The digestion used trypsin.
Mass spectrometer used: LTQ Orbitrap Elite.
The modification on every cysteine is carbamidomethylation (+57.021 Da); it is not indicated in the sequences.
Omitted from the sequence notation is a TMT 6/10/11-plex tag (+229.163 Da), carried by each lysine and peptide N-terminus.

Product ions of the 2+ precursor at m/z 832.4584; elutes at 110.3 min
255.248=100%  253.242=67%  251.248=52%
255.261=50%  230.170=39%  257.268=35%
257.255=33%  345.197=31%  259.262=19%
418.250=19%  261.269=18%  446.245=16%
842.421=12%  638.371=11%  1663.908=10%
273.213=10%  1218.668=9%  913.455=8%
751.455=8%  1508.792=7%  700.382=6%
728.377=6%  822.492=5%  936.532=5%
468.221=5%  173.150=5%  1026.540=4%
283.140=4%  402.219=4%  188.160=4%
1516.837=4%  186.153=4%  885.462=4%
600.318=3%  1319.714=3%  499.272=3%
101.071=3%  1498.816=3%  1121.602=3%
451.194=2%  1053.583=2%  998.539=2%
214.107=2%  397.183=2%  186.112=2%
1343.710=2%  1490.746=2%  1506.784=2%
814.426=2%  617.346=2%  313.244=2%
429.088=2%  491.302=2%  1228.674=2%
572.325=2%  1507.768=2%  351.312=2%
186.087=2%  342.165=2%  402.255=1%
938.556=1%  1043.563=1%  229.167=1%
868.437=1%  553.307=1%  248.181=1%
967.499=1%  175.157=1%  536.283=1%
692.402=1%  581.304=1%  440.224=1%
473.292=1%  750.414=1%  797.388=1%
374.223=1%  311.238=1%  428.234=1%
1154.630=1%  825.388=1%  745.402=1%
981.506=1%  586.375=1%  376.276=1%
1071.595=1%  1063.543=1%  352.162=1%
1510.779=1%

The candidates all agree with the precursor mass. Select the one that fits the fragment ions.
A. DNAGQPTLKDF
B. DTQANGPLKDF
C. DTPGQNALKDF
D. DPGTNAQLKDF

Candidate C: DTPGQNALKDF.

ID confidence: very high
Interpreted peaks: 638.371 = y3; 751.455 = y4; 822.492 = y5; 936.532 = y6; 1218.668 = y9; 1319.714 = y10; 345.197 = b1; 446.245 = b2; 600.318 = b4; 728.377 = b5; 842.421 = b6; 913.455 = b7; 1026.540 = b8; 692.402 = b9 2+; 1498.816 = b10; 428.234 = b2-H2O; 825.388 = b6-NH3; 418.250 = a2; 572.325 = a4; 700.382 = a5; 814.426 = a6; 885.462 = a7; 998.539 = a8; 1663.908 = precursor; 283.140 = internal PGQ; 397.183 = internal PGQN; 468.221 = internal PGQNA; 581.304 = internal PGQNAL; 586.375 = internal LKD; 101.071 = immonium Q; 230.170 = intact tag